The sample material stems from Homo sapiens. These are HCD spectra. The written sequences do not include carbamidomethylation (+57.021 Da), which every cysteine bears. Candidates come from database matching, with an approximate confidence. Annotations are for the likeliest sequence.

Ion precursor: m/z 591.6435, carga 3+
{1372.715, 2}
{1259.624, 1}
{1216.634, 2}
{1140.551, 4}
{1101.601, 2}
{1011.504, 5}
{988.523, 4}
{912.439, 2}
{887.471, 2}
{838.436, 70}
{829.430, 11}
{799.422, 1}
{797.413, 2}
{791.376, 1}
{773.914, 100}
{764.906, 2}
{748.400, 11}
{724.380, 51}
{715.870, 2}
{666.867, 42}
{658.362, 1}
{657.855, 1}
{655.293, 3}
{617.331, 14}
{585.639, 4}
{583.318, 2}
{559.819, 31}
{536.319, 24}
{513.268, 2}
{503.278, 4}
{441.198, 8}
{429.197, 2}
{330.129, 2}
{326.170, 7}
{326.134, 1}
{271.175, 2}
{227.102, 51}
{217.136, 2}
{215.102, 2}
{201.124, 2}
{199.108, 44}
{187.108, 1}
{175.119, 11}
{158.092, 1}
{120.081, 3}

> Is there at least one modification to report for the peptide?
Negative.

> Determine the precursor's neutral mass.
1771.909 Da, the result of (m/z minus 1.00728) times 3.

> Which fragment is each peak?
  120.08 immonium F
  158.09 y_1-NH3
  175.12 y_1
  187.11 int. VD-CO
  199.11 a_2
  215.10 int. VD
  227.10 b_2
  271.18 y_2-NH3
  326.17 b_3
  330.13 int. DVD
  429.20 int. VDVD
  441.20 b_4
  503.28 y_8++
  513.27 b_9++
  536.32 y_4
  559.82 y_9++
  585.64 precursor-H2O+++
  617.33 y_10++
  655.29 b_6
  657.86 y_11-H2O++
  658.36 y_11-H2O++ isotope
  666.87 y_11++
  715.87 y_12-NH3++
  724.38 y_12++
  748.40 y_6
  764.91 y_13-H2O++
  773.91 y_13++
  829.43 y_14-H2O++
  838.44 y_14++
  887.47 y_7-NH3
  988.52 y_8-NH3
  1101.60 y_9-NH3
  1216.63 y_10-NH3

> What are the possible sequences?
PEVDVDITRPDTFIR
How sure: confident, 99%

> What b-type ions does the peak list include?
b2, b3, b4, b6 and b9.

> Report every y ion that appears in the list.
y1, y4, y6, y8, y9, y10, y11, y12, y13 and y14.